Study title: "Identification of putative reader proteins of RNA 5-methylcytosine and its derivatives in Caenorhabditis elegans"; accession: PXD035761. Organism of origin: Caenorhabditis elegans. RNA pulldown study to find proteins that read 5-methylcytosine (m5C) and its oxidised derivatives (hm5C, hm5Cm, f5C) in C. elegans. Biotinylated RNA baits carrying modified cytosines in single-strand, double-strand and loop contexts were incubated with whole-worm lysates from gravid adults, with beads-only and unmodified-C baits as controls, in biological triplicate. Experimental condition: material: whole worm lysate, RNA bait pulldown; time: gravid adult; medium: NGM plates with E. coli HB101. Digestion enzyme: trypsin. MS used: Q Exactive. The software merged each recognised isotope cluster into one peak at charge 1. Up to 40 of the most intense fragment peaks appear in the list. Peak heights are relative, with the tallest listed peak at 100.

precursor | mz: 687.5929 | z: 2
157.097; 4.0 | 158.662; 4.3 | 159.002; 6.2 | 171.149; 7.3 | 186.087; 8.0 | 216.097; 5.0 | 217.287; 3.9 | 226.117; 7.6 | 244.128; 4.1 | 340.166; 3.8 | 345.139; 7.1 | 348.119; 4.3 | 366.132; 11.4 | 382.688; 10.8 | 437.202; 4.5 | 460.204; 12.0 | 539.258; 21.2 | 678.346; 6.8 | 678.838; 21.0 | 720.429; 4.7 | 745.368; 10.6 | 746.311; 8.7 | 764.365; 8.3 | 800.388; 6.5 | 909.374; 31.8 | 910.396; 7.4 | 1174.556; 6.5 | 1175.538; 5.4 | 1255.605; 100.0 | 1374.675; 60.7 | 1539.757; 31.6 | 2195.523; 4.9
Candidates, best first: no reliable match